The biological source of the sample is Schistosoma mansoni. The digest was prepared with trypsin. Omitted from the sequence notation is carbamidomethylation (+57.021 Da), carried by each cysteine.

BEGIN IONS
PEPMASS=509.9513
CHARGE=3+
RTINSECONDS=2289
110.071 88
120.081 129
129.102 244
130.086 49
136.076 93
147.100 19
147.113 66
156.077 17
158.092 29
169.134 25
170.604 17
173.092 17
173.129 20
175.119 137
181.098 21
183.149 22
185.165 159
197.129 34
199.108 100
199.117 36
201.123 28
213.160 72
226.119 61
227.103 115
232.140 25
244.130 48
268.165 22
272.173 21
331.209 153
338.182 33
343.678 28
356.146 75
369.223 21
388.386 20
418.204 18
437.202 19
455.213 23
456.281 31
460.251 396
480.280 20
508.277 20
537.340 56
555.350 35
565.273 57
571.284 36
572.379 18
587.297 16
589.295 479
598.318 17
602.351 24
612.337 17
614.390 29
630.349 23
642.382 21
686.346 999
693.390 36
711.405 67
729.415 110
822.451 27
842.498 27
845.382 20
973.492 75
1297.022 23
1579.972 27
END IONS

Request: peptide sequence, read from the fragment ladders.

Precursor m/z 509.9513, charge 3+, neutral mass 1526.832 Da.

The y-ion series, read from the C-terminus, with a start of 19.018 (water plus a proton):
y1 175.119: +156.101 = R
y2 232.140: +57.021 = G
y3 331.209: +99.069 = V
y4 460.251: +129.042 = E
y5 589.295: +129.044 = E
y6 686.346: +97.051 = P
y? 973.492: +287.146 = a gap that may be M + R, or T + W (this step gives no order)
Interval from the last y ion to the full peptide (MH+): 554.35 = a stretch that the mass alone does not identify

b series, reading in from the N-terminus, initial value a proton (1.007):
b2 213.160: +212.153 = a gap that may be L/I + V (this step gives no order)
b4 456.281: +243.121 = a gap that may be D + K, or R + S (this step gives no order)
b5 555.350: +99.069 = V
b6 642.382: +87.032 = S
b7 729.415: +87.033 = S
b8 842.498: +113.083 = L/I

These singly charged ions give only part of the sequence: (212.153 Da)(243.121 Da)VSSLPEEVGR. L is written for L/I.

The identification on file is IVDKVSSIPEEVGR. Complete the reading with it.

212.153 Da is IV, whose residues add up to 212.152.
243.121 Da is DK, whose residues add up to 243.122.
Peptide mass: 1526.830 Da (calculated).

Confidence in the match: very strong
Fragment ions:
mz,ion
158.092,y(1)-NH3
173.129,internal SI-CO
175.119,y(1)
185.165,a(2)
199.108,internal PE-CO
201.123,internal SI
213.160,b(2)
227.103,internal PE
232.140,y(2)
244.130,internal DK
331.209,y(3)
343.678,y(6)(2+)
356.146,internal PEE
455.213,internal PEEV
456.281,b(4)
460.251,y(4)
537.340,b(5)-H2O
555.350,b(5)
571.284,y(5)-H2O
589.295,y(5)
614.390,a(6)
642.382,b(6)
686.346,y(6)
711.405,b(7)-H2O
729.415,b(7)
842.498,b(8)
973.492,y(9)